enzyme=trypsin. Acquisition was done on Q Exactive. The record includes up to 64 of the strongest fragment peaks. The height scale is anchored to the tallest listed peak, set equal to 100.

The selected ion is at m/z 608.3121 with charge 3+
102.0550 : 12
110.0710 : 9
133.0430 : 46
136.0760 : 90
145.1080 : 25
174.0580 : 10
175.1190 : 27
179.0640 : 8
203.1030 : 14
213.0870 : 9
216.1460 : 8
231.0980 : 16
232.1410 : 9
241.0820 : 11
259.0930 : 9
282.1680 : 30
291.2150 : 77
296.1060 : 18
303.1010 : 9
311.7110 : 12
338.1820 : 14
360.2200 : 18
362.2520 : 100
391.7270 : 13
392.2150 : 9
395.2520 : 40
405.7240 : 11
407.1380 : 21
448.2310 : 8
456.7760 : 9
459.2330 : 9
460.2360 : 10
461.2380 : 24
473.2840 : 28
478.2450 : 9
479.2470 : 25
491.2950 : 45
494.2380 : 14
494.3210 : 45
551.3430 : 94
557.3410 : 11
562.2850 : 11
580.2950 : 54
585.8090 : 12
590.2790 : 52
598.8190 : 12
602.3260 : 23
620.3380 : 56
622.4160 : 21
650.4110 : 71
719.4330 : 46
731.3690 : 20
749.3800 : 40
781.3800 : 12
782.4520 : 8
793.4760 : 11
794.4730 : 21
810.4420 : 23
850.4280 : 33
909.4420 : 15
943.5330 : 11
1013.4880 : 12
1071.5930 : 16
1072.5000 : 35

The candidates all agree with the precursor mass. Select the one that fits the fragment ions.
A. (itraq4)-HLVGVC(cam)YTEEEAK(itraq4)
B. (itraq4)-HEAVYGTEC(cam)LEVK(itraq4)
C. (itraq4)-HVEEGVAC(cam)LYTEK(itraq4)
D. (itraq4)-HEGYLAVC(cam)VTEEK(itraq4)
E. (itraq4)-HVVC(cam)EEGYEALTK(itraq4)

The answer is A, (itraq4)-HLVGVC(cam)YTEEEAK(itraq4). Matched b and y ions: 14 for A, 3 for B, 3 for C, 3 for D and 2 for E.

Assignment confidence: very high, 99%
Ion assignments: y1 291.2150, y2 362.2520, y3 491.2950, y4 620.3380, y5 749.3800, y6 850.4280, y7 1013.4880, b1 282.1680, b2 395.2520, b3 494.3210, b4 551.3430, b5 650.4110, b6 810.4420, b6^2+ 405.7240, y3-H2O 473.2840, y4-H2O 602.3260, y5-H2O 731.3690, a5 622.4160, a6 782.4520, int TE-CO 203.1030, int TE-H2O 213.0870, int TE 231.0980, int EE-H2O 241.0820, int EE 259.0930, Imm-E 102.0550, Imm-H 110.0710, Imm-C(cam) 133.0430, Imm-Y 136.0760, tag ion 145.1080